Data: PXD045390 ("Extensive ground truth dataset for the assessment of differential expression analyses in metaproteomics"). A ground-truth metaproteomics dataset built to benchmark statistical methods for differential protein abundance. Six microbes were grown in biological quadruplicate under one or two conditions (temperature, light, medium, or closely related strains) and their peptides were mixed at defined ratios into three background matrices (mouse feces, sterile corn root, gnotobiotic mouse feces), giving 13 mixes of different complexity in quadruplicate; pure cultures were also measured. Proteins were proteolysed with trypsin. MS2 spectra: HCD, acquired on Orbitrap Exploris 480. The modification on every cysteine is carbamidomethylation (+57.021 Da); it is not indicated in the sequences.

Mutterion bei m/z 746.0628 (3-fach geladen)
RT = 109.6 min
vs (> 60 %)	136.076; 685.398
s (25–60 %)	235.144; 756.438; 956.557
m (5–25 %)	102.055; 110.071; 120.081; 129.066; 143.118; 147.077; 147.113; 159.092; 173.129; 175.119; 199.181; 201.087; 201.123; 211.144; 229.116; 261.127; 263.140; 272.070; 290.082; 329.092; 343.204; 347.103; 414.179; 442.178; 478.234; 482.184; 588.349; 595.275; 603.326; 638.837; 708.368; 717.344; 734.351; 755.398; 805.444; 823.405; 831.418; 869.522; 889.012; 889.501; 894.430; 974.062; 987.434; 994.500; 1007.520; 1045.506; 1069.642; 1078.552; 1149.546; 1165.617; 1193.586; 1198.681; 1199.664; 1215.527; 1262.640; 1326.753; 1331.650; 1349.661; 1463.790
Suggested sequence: ECGISIIHQELSLAPNLSVR (very high)
PTMs: only the fixed ones; Molecular formula: C96H162N28O31S; Intensity explained: 40%; Cleavages seen: 13 of 19; Residues the ladder does not order: E1-C2, S5-I7, N16-V19
Fragment annotation: y6 685.40; y7 756.44; y9 956.56; b3-H2O 329.09; y8 869.52; b2 290.08; y10 1069.64; y12 1326.75; y6++ 343.20; y16++ 889.01; b10-H2O 1149.55; y1 175.12; a1 102.06; y18++ 974.06; imm(H) 110.07; y11 1198.68; b2-H2O 272.07; b3 347.10; b4-H2O 442.18; y13 1463.79; b11-H2O 1262.64; b12-H2O 1349.66; y5 588.35
Probable co-eluting peptide: AEVDALADALDYAR, 2+, precursor 746.86. Ions: b2 201.09; y6 708.37; y8 894.43; y9 1007.52; y10 1078.55; y11 1193.59